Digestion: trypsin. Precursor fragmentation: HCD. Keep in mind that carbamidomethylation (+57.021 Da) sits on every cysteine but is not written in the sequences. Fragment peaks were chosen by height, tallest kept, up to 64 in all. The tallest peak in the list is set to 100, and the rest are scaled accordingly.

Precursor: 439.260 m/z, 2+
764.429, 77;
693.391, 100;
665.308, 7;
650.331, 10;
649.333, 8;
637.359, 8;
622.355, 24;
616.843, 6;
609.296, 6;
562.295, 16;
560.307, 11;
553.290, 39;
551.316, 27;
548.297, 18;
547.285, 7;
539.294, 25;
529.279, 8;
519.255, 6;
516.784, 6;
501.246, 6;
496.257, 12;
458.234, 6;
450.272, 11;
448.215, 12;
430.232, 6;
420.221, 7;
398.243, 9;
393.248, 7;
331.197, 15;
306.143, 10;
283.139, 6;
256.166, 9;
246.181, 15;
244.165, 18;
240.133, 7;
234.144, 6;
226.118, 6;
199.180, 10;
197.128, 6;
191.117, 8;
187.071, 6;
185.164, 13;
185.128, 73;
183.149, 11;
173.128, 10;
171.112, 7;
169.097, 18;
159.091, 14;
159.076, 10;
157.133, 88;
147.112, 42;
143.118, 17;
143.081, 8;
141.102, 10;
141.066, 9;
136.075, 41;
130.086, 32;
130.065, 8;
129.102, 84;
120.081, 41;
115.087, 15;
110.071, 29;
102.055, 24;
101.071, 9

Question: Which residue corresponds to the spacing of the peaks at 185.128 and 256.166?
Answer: A residue mass of 71.037, that of alanine (A), matches the observed gap of 71.038.

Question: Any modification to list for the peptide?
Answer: None to report.

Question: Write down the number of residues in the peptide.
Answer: Residues: 9.

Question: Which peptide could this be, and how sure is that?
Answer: IAAATGFVK
Posterior probability: 0.99

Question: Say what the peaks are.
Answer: 115.087 = int. AA-CO, 120.081 = imm. F, 129.102 = y1-H2O, 130.086 = y1-NH3, 141.066 = int. TG-H2O, 143.081 = int. AA, 147.112 = y1, 157.133 = a2, 159.076 = int. TG, 185.128 = b2, 246.181 = y2, 256.166 = b3, 306.143 = int. TGF, 393.248 = y3, 450.272 = y4, 551.316 = y5, 622.355 = y6, 693.391 = y7, 764.429 = y8

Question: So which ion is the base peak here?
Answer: m/z 693.391 represents y7, namely the last 7 residues (AATGFVK), charge 1+.

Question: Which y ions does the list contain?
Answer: y1, y2, y3, y4, y5, y6, y7 and y8.

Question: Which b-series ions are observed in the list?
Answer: b2 and b3.

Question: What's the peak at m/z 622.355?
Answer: mz=622.355; ion=y6; description=the last 6 residues (ATGFVK), charge 1+